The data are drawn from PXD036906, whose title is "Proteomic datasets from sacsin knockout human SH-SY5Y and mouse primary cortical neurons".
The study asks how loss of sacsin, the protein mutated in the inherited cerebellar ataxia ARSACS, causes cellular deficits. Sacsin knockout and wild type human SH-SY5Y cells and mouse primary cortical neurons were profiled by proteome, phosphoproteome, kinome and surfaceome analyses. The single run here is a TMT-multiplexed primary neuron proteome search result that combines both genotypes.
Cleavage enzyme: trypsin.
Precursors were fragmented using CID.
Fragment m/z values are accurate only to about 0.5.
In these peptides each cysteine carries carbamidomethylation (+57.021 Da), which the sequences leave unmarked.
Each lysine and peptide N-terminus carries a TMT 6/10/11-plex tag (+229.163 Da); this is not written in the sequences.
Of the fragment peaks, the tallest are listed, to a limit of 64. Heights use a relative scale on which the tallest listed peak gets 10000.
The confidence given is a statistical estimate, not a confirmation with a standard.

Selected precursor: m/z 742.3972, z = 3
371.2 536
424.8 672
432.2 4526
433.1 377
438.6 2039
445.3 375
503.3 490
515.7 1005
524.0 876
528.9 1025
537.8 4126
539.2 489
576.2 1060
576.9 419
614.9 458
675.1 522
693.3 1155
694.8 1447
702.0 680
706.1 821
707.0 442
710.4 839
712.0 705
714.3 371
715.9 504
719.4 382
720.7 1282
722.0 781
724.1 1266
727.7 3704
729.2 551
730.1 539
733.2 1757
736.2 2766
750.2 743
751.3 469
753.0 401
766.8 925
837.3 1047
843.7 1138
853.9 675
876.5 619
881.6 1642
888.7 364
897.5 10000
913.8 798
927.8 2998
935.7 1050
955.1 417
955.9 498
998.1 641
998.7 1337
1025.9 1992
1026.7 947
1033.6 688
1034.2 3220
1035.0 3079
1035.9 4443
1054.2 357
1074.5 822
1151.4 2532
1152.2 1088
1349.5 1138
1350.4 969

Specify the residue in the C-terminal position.
Arginine, R.

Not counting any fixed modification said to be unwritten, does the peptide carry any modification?
Nope.

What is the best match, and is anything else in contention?
SDSKPTPGCSGPGPAPVR, probability 99%

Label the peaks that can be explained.
371.2 is y3; 432.2 is b2; 433.1 is b2 isotope; 438.6 is b4++; 537.8 is b6++; 539.2 is y5; 576.2 is y12++; 614.9 is b8++; 675.1 is y14++; 693.3 is y7; 694.8 is b9++; 729.2 is b10-H2O++; 750.2 is y8; 751.3 is y8 isotope; 766.8 is b11++; 837.3 is y9; 843.7 is b13++; 853.9 is y15++; 876.5 is b4; 897.5 is y16++; 927.8 is b15++; 955.1 is y17++; 1025.9 is b17++; 1074.5 is b6; 1151.4 is y12; 1152.2 is y12 isotope; 1349.5 is y14; 1350.4 is y14 isotope

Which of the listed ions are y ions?
y3, y5, y7, y8, y9, y12, y14, y15, y16 and y17.

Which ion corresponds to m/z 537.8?
You are looking at b6++ at m/z 537.8, which corresponds to the first 6 residues (SDSKPT), charge 2+.

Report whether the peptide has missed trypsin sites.
No, none.